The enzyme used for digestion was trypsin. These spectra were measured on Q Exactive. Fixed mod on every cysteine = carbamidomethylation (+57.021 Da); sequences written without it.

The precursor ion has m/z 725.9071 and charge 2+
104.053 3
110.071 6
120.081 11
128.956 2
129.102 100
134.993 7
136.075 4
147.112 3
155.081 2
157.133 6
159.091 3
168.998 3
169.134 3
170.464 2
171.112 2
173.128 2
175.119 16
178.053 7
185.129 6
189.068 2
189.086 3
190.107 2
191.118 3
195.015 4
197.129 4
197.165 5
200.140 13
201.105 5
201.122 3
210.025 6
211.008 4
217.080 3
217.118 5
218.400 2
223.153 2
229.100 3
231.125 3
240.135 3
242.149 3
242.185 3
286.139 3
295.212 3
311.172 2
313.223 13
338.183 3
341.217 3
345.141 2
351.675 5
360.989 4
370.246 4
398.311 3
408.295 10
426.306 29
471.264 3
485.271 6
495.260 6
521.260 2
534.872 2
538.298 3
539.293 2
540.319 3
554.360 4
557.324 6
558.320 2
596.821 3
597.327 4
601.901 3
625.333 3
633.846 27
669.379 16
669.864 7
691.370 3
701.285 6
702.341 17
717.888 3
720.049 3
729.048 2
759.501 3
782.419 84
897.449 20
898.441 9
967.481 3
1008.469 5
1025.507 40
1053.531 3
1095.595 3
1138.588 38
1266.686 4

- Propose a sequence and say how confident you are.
  LAKLQDPFSLYR 99%

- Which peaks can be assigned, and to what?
  120.08 -> Imm-F, 136.08 -> Imm-Y, 157.13 -> a2, 173.13 -> internal SL-CO, 175.12 -> y1, 185.13 -> b2, 200.14 -> internal AK, 201.12 -> internal SL, 242.15 -> internal LQ, 242.19 -> internal KL, 295.21 -> b3-H2O, 313.22 -> b3, 338.18 -> y2, 370.25 -> internal KLQ, 398.31 -> a4, 408.30 -> b4-H2O, 426.31 -> b4, 485.27 -> internal KLQD, 538.30 -> y4, 554.36 -> b5, 557.32 -> b10++, 625.33 -> y10-NH3++, 633.85 -> y10++, 782.42 -> y6, 897.45 -> y7, 1008.47 -> y8-NH3, 1025.51 -> y8, 1138.59 -> y9, 1266.69 -> y10

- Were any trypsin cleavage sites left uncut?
  Count: 1. Location: after K3.